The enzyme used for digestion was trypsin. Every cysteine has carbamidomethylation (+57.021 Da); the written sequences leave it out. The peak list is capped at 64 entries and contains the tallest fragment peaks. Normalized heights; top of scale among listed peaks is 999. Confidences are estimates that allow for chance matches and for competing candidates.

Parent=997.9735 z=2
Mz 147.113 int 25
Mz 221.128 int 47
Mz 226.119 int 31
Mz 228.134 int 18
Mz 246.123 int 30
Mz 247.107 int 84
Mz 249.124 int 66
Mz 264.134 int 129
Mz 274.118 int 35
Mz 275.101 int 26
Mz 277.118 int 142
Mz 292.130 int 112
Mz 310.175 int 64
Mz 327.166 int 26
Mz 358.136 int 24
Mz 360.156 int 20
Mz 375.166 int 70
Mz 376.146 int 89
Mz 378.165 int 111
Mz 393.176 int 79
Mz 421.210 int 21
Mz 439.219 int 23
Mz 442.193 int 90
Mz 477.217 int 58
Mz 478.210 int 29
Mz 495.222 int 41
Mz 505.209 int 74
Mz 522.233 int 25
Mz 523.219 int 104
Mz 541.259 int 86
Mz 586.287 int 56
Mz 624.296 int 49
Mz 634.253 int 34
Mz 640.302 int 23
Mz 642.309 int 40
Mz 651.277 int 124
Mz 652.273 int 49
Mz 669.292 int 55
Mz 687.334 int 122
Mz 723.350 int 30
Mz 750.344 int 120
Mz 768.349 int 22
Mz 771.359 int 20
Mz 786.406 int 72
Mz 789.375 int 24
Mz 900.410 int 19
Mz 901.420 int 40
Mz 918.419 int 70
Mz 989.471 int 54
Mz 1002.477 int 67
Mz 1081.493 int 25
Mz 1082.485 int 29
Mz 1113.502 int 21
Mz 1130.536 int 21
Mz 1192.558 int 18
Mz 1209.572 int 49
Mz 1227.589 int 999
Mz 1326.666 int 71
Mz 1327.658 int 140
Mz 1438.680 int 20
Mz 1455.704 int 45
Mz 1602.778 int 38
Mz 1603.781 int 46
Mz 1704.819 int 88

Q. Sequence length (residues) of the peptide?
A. 16 amino acid residues.

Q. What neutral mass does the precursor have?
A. 1993.932 Da; that is (m/z − 1.00728) times 2.

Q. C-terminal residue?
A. It is lysine (K).

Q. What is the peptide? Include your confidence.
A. QYTFEVPQTDVTFEYK
Probability correct: 99%

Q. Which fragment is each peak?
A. 147.113 = y1; 221.128 = internal TF-CO; 226.119 = internal PQ; 249.124 = internal TF; 264.134 = a2; 274.118 = b2-H2O; 275.101 = b2-NH3; 277.118 = internal FE; 292.130 = b2; 310.175 = y2; 327.166 = internal PQT; 360.156 = internal TFE-H2O; 375.166 = b3-H2O; 376.146 = b3-NH3; 378.165 = internal TFE; 393.176 = b3; 421.210 = y3-H2O; 439.219 = y3; 442.193 = internal PQTD; 522.233 = b4-H2O; 523.219 = b4-NH3; 541.259 = internal PQTDV; 586.287 = y4; 642.309 = internal PQTDVT; 651.277 = b5-H2O; 669.292 = b5; 687.334 = y5; 750.344 = b6-H2O; 768.349 = b6; 786.406 = y6; 1002.477 = y8; 1113.502 = y9-NH3; 1130.536 = y9; 1209.572 = y10-H2O; 1227.589 = y10; 1326.666 = y11; 1438.680 = y12-NH3; 1455.704 = y12; 1602.778 = y13; 1603.781 = y13 M+1

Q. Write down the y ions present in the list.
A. y1, y2, y3, y4, y5, y6, y8, y9, y10, y11, y12 and y13.

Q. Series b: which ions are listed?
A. b2, b3, b5 and b6.